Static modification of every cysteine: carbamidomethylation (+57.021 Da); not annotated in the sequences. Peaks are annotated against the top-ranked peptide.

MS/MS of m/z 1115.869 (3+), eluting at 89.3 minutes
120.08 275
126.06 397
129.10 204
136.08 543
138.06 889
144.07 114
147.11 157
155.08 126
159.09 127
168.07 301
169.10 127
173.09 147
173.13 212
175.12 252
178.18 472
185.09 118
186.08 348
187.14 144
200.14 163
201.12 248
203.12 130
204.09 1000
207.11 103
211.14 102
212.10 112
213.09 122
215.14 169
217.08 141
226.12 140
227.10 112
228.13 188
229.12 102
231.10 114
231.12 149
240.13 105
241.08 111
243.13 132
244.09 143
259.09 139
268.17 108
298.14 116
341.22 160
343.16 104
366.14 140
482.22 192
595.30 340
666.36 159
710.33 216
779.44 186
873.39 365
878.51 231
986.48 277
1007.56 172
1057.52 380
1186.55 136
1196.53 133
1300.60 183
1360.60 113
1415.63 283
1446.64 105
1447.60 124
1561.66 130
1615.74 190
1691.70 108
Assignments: 175.12 -> y1, 482.22 -> y3, 595.30 -> y4, 710.33 -> y5, 873.39 -> y6, 986.48 -> y7, 1057.52 -> y8, 1186.55 -> y9, 1300.60 -> y10, 1415.63 -> y11, 1615.74 -> y13, 215.14 -> b2, 666.36 -> b6, 779.44 -> b7, 878.51 -> b8, 1007.56 -> b9, 187.14 -> a2, 341.22 -> internal-QLV, 343.16 -> internal-VEN, 120.08 -> immonium F, 136.08 -> immonium Y
Possible sequences:
* TLSVHQLVENTDETYSIDNEALYDICFR (prob. 0.99)
Chemical formula: C145H221N37O52S
Theoretical neutral mass: 3344.5507 Da
Bond coverage: 16 of 27
Measured neutral mass: 3344.585 Da
Cleavage: one end was not made by the enzyme

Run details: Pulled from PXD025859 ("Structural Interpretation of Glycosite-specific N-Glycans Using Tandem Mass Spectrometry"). Experimental condition: organism: Mus musculus; material: brain; treatment: sialidase. Proteolytic enzyme: trypsin. Note that the data were acquired on Orbitrap Fusion Lumos with HCD fragmentation.